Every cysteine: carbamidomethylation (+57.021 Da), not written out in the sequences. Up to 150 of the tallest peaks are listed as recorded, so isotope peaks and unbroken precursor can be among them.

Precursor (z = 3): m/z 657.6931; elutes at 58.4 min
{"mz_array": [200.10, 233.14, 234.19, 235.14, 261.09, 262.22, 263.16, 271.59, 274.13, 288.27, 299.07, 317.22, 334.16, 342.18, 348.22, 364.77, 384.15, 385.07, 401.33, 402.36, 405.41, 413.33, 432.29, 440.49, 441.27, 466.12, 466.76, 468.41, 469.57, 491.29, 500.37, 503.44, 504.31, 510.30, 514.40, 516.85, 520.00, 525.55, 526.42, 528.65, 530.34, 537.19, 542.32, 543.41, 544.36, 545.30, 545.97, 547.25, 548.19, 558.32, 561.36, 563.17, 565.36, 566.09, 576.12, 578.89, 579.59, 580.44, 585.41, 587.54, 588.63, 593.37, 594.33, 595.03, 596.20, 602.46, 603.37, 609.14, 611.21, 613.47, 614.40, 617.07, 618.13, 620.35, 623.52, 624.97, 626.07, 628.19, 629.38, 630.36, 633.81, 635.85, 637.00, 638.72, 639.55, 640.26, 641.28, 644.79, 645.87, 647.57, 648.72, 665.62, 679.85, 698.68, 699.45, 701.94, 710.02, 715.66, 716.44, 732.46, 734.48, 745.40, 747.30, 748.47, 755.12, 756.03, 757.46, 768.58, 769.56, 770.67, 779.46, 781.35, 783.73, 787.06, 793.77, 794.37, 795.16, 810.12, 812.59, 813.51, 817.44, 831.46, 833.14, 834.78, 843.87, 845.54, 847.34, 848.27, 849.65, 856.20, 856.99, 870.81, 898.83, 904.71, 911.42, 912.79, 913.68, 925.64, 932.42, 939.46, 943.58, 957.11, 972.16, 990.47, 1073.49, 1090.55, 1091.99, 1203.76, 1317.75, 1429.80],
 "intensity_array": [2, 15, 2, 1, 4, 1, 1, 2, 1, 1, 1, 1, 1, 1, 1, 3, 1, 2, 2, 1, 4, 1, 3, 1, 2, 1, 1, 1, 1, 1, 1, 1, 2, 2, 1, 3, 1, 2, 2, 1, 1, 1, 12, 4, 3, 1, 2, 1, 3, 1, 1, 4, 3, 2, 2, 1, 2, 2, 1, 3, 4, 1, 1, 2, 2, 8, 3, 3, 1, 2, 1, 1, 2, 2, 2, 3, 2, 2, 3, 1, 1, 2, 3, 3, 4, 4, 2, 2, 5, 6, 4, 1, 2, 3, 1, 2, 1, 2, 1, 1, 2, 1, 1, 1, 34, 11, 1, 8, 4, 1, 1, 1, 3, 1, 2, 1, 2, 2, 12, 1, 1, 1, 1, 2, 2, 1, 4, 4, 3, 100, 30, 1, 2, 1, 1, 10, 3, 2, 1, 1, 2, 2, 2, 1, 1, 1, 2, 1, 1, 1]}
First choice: FLSDIRPCTILLHMVR
Confidence in the match: 99%
Chemical formula: C88H147N25O22S2; Matched intensity: 44%; Bond coverage: 8 of 15; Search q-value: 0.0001; Protein's organism: Trypanosoma brucei; Measured neutral mass: 1970.057 Da; Residues the ladder does not order: S3-D4, R6-I10, V15-R16
Fragment assignments: 233.14 is a2 | 261.09 is b2 | 405.41 is y3 | 542.32 is y4 | 543.41 is y4 iso1 | 602.46 is b10++ | 698.68 is y11++ | 755.12 is y12++ | 768.58 is y6 | 769.56 is y6 iso1 | 812.59 is y13++ or b7-NH3 | 849.65 is b14++ | 856.20 is y14++ | 912.79 is y15++

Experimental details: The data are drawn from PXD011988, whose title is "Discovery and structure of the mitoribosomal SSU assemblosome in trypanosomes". Origin (species): Trypanosoma brucei brucei TREU927. Experimental condition: strain: TREU927; material: affinity-purified mitoribosomal small subunit assembly intermediate. Digestion of the proteins employed trypsin. The experiment used LTQ Orbitrap Elite as its mass spectrometer. Low-resolution MS/MS; allow 0.5 m/z on fragment masses.